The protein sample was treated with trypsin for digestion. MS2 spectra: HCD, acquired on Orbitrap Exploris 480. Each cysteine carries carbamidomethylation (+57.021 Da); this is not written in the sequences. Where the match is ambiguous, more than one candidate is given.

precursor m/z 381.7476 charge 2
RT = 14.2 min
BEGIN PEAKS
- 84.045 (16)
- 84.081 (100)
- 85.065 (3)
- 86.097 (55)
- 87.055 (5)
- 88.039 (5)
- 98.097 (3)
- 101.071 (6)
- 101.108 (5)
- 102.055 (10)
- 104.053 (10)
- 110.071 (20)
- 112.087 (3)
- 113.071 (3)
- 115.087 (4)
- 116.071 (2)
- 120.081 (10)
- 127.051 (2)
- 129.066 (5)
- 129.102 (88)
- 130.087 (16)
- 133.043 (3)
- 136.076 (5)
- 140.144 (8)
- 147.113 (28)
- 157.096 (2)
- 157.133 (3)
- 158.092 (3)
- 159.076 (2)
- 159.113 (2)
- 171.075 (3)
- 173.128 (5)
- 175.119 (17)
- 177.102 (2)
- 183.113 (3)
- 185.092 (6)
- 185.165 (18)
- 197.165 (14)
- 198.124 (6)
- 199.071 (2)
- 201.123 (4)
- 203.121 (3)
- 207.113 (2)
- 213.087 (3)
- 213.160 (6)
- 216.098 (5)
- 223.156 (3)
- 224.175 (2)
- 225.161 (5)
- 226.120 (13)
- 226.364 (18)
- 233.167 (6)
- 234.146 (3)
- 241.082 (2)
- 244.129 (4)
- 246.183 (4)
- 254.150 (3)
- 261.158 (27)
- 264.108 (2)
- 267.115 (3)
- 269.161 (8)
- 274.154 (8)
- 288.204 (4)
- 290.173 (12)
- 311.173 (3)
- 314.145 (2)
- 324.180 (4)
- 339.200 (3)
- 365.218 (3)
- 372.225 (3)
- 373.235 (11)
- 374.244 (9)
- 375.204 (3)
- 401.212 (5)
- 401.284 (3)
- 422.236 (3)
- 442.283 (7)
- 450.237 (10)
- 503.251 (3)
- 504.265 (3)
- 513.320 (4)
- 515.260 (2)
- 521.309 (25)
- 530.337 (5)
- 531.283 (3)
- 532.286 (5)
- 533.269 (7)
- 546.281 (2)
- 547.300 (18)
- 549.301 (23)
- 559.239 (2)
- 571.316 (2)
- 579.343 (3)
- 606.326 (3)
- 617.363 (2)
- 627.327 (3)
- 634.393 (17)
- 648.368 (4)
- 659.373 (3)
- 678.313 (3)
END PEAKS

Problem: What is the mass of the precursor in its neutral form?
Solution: Evaluating 2 × (m/z − 1.00728) gives 761.481 Da.

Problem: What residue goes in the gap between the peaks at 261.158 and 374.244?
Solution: The step is 113.086; leucine or isoleucine (L/I) has residue mass 113.084 and matches it.

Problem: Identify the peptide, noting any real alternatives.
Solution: KLFIGGK (0.98)

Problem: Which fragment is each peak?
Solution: K-NH3 immonium 84.081; L/I immonium 86.097; a1 101.108; F immonium 120.081; y1-H2O 129.102; y1-NH3 130.087; y1 147.113; b2-H2O 224.175; b2-NH3 225.161; y3-NH3 244.129; y3 261.158; b3-NH3 372.225; precursor-NH3++ 373.235; y4 374.244; FIGG internal 375.204; y5 521.309; y6-NH3 617.363; y6 634.393

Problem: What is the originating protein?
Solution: Methylmalonate-semialdehyde/malonate-semialdehyde dehydrogenase [acylating], mitochondrial (ALDH6A1, Q02252), residues 41 to 47.

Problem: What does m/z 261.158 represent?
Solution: m/z 261.158 is due to y3, that is, the last 3 residues (GGK), charge 1+.

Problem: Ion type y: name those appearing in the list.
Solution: y1, y3, y4, y5 and y6.

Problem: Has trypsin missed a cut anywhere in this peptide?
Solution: The count is 1, after K1.